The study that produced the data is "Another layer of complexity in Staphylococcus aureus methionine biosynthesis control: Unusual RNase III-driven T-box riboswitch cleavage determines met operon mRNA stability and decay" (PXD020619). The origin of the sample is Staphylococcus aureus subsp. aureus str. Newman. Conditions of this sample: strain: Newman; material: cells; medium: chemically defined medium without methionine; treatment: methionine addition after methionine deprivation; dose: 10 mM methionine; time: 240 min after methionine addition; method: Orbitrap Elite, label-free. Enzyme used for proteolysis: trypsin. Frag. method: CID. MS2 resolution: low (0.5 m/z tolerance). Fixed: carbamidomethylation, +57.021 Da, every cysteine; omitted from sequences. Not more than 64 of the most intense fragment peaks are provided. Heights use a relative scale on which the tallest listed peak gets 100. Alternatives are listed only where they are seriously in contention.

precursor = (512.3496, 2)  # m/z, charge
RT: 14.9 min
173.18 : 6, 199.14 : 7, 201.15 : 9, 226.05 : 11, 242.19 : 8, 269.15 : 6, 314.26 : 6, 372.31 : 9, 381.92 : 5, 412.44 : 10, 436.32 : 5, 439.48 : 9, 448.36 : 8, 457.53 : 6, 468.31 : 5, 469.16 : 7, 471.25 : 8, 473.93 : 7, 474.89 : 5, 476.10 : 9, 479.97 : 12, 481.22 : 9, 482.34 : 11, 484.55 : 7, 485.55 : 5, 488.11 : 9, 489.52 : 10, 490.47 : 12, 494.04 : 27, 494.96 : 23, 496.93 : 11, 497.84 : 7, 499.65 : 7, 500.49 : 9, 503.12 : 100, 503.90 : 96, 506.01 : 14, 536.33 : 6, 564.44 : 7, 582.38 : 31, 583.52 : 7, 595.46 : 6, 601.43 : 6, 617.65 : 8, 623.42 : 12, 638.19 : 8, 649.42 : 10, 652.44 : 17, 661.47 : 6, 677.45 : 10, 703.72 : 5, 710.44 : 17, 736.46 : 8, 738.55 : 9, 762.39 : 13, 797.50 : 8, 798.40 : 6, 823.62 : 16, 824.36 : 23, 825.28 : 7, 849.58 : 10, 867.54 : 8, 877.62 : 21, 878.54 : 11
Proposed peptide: SLLKPLPKK [0.99]
Modifications: none | Molecular formula: C49H90N12O11 | Precursor error: -0.5 ppm | Explained intensity: 35% | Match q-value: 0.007 | Source protein: Large ribosomal subunit protein uL2 (rplB, A6QJ89) | Taxon: Staphylococcus aureus | Order taken from the database: S1-L2, P5-L6, P7-K8
Assignments: 173.18 [a2], 201.15 [b2], 314.26 [b3], 372.31 [y3], 412.44 [y7++], 439.48 [b8++], 468.31 [y4-NH3], 503.12 [precursor-H2O++], 582.38 [y5], 583.52 [y5 isotope], 652.44 [b6], 710.44 [y6], 823.62 [y7], 849.58 [a8], 877.62 [b8], 878.54 [b8 isotope]